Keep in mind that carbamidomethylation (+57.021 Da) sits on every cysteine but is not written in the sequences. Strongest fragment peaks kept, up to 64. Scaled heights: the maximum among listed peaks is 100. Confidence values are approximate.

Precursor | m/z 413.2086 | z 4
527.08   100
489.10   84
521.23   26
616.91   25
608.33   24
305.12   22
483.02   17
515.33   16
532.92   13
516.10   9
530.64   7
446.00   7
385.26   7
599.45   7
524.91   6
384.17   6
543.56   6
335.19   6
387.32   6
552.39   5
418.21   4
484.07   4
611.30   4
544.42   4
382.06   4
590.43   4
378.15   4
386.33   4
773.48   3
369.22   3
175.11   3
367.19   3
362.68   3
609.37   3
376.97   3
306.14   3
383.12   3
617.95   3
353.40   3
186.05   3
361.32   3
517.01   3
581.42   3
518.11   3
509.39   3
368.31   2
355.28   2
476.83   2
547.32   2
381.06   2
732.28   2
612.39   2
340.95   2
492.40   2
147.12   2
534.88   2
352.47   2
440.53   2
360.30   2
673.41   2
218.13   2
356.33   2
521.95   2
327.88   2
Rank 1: ANERDYKPEEISAK
P(correct): 99%
Calculated monoisotopic mass: 1648.8057 Da | Matched intensity: 53% | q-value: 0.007 | From protein: Chaperone protein DnaK (dnaK, Q49539) | Protein's organism: Mesomycoplasma hyopneumoniae
Peak identities:
m/z 527.08: y13³⁺
m/z 489.10: y12³⁺
m/z 616.91: b10²⁺
m/z 305.12: y3
m/z 483.02: y12-H2O³⁺
m/z 532.92: y9²⁺
m/z 418.21: y4
m/z 773.48: y7
m/z 186.05: b2
m/z 547.32: y5
m/z 147.12: y1
m/z 218.13: y2

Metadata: Organisms in this study: Mesomycoplasma hyopneumoniae 232 and Mycoplasma feriruminatoris. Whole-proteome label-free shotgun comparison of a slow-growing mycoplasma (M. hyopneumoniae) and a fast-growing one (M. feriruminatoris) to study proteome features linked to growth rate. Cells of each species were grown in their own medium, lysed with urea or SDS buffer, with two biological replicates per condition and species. The sample: strain: 232; material: cells; medium: Hayflick medium without glucose with 0.5% sodium pyruvate; time: 48 h growth. Cleavage enzyme: trypsin. MS instrument: LTQ Orbitrap Velos | fragmentation: CID. Fragment tolerance: 0.5 m/z.